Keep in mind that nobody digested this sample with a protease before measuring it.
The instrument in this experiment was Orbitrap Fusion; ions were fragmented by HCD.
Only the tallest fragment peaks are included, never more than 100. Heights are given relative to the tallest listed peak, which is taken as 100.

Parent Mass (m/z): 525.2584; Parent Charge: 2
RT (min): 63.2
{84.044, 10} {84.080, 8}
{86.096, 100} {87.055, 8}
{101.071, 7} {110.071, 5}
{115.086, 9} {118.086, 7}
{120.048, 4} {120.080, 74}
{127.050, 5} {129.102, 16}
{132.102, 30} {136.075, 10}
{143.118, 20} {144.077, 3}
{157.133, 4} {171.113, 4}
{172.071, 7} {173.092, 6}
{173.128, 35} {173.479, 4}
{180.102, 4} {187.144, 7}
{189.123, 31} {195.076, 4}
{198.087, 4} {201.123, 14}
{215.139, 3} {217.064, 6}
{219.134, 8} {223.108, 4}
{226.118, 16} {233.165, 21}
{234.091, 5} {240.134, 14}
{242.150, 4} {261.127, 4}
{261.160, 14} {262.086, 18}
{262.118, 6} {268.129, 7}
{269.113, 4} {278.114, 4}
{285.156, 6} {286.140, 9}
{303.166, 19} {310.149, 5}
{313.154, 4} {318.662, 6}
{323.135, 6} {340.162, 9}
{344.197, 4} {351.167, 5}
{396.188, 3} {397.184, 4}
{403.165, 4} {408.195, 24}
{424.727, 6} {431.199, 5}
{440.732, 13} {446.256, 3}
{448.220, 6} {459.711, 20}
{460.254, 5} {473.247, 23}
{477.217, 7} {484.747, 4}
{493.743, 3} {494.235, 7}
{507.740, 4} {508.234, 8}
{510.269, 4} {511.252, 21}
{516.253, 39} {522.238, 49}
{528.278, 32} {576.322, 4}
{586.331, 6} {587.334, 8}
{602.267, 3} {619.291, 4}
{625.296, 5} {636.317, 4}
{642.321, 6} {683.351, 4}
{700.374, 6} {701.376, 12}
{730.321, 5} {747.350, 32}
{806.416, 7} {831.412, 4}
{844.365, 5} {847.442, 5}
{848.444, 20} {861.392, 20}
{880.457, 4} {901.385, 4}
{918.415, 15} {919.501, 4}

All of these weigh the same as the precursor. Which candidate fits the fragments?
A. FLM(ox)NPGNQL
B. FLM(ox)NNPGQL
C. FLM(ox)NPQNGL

C, i.e. FLM(ox)NPQNGL.

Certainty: secure
Assignments: 84.044 is imm(Q-17), 86.096 is imm(L/I), 87.055 is imm(N), 101.071 is imm(Q), 120.080 is imm(F), 132.102 is y1, 144.077 is internal NG-28, 171.113 is y2-18, 172.071 is internal NG, 189.123 is y2, 226.118 is internal PQ, 233.165 is a2, 234.091 is internal M(ox)N-28, 261.127 is internal LM(ox), 261.160 is b2, 262.086 is internal M(ox)N, 285.156 is y3-18, 286.140 is y3-17, 303.166 is y3, 340.162 is internal NPQ, 344.197 is b3-64, 397.184 is internal PQNG, 408.195 is b3, 511.252 is y5-17, 516.253 is precursor-18^2, 522.238 is b4, 528.278 is y5, 602.267 is b5-17, 619.291 is b5, 625.296 is y6-17, 642.321 is y6, 683.351 is b6-64, 730.321 is b6-17, 747.350 is b6, 844.365 is b7-17, 861.392 is b7, 901.385 is b8-17, 918.415 is b8
Probable co-eluting peptide: SIFNIGSRGP (2+, m/z 524.28): 173.092 is y2, 201.123 is b2, 473.247 is y5, 586.331 is y6, 700.374 is y7, 847.442 is y8